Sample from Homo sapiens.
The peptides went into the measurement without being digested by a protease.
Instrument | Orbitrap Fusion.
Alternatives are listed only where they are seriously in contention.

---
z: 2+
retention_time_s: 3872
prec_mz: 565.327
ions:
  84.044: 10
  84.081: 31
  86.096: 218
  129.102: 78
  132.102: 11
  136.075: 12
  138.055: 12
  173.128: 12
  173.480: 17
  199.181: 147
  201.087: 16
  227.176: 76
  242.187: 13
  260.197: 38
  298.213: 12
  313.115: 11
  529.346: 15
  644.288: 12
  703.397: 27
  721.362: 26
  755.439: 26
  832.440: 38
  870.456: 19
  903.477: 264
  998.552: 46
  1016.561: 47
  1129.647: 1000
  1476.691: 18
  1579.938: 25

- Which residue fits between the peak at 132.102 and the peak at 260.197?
  The peaks are 128.095 apart, matching lysine (K) with residue mass 128.095.

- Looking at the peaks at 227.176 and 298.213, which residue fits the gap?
  Gap: 71.037 | Match: alanine (A) | Residue mass: 71.037

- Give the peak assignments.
  y1 at 132.10 | y2 at 260.20 | y6 at 703.40 | y7 at 832.44 | y8 at 903.48 | y9 at 1016.56 | b2 at 227.18 | b3 at 298.21 | b8 at 870.46 | b9 at 998.55 | y2-H2O at 242.19 | a2 at 199.18 | precursor at 1129.65 | int. AE at 201.09 | E-H2O immonium at 84.04 | K-NH3 immonium at 84.08 | L/I immonium at 86.10

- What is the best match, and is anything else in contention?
  LLAENSELKL
Confidence: confident
Runners-up: n/a